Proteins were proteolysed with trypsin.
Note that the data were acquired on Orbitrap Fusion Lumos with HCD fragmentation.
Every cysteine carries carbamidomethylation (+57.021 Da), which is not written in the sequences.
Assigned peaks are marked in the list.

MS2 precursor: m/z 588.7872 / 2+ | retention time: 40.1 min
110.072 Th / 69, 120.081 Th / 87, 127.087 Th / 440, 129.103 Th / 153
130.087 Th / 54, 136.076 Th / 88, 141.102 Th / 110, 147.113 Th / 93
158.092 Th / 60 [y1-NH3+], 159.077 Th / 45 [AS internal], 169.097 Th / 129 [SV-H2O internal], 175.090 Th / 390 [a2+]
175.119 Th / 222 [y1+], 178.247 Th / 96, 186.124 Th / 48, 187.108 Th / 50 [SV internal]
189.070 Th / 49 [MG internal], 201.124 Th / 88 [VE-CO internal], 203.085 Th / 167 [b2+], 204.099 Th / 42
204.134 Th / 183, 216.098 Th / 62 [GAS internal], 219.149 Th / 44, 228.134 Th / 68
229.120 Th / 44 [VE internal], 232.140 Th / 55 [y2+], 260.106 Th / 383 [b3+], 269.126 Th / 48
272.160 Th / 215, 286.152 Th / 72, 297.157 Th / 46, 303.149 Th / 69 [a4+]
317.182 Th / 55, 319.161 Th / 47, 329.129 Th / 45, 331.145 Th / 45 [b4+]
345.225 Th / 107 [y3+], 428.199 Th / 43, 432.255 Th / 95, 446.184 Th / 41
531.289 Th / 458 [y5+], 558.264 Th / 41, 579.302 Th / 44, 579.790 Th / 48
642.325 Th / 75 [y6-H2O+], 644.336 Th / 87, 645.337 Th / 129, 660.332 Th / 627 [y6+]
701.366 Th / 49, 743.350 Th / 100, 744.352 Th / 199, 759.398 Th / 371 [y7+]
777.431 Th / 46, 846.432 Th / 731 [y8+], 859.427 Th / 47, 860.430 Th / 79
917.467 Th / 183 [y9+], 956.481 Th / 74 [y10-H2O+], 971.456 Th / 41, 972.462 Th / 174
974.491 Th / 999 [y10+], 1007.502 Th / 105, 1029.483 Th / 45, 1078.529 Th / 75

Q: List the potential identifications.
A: AMGASVEGELGR
Estimated confidence: 99%
Also possible: nothing close

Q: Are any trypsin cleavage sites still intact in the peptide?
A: None.